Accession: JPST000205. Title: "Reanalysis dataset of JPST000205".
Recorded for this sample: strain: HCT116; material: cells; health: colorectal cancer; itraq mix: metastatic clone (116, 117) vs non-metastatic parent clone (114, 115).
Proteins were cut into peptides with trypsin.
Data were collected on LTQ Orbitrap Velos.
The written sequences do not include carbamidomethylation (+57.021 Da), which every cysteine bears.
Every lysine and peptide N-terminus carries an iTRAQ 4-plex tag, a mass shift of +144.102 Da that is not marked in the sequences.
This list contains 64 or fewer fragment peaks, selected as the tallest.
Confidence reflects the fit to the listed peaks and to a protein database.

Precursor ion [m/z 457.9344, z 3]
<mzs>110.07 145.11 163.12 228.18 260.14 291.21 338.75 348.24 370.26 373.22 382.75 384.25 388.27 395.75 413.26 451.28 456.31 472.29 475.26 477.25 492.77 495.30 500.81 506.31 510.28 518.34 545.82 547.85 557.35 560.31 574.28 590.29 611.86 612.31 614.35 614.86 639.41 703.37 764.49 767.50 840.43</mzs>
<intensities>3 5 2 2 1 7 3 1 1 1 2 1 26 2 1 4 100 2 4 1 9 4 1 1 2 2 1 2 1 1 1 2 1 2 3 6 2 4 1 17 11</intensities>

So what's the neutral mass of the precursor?
A neutral mass of 1370.781 Da follows from (m/z − 1.00728) × 3.

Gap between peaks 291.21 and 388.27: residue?
A residue mass of 97.05, that of proline (P), matches the observed gap of 97.06.

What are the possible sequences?
HLDKSDPK (very strong, 98%)

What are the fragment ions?
  110.07 immonium H
  145.11 whole tag
  291.21 y1
  370.26 y2-H2O
  388.27 y2
  492.77 b6++
  510.28 b3
  545.82 y7++

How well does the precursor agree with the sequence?
Calculated m/z: 457.9367; error: -5.1 ppm.

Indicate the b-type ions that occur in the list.
b3 and b6.

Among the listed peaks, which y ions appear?
y1, y2 and y7.

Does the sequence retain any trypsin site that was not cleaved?
Missed sites: 1, after K4.